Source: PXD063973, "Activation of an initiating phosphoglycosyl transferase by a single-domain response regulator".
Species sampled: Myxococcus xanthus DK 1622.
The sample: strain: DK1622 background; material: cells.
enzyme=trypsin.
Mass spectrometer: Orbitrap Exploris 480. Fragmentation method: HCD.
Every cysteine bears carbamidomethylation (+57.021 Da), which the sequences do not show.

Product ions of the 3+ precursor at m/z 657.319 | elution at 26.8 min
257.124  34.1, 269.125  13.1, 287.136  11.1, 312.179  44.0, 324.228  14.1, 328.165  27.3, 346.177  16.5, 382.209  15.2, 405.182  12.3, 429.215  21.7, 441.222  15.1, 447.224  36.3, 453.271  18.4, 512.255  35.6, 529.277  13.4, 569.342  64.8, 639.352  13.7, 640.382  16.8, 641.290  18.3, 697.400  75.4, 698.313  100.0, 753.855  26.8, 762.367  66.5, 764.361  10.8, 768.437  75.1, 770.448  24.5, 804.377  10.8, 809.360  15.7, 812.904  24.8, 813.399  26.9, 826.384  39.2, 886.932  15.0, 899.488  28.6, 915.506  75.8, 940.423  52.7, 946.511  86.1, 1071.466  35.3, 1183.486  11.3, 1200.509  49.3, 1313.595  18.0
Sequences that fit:
- PTFTPLIEMNQGEAEHR, firm
Modifications: none
Formula: C85H132N24O28S
Matched intensity: 48%
Bond coverage: 10 of 16
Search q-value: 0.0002
Protein: PilZ domain-containing protein (MXAN_2649, Q1D905)
Residues: 58-74
Measured neutral mass: 1968.935 Da
Stretches of unproven order: P1-F3, P5-L6, Q11-E13, H16-R17
Peaks accounted for:
257.124  34.1 = unknown, 269.125  13.1 = unknown, 287.136  11.1 = unknown, 312.179  44.0 = y2, 324.228  14.1 = internal-PLI, 328.165  27.3 = b3-H2O, 346.177  16.5 = b3, 382.209  15.2 = unknown, 405.182  12.3 = y7-NH3++, 429.215  21.7 = b4-H2O, 441.222  15.1 = y3, 447.224  36.3 = b4, 453.271  18.4 = internal-PLIE, 512.255  35.6 = y4, 529.277  13.4 = unknown, 569.342  64.8 = unknown, 639.352  13.7 = b6-H2O, 640.382  16.8 = unknown, 641.290  18.3 = unknown, 697.400  75.4 = unknown, 698.313  100.0 = unknown, 753.855  26.8 = y13-NH3++, 762.367  66.5 = y13++, 764.361  10.8 = unknown, 768.437  75.1 = unknown, 770.448  24.5 = b7, 804.377  10.8 = y14-NH3++, 809.360  15.7 = y7-NH3, 812.904  24.8 = unknown, 813.399  26.9 = unknown, 826.384  39.2 = y7, 886.932  15.0 = unknown, 899.488  28.6 = b8, 915.506  75.8 = unknown, 940.423  52.7 = y8, 946.511  86.1 = unknown, 1071.466  35.3 = y9, 1183.486  11.3 = y10-NH3, 1200.509  49.3 = y10, 1313.595  18.0 = y11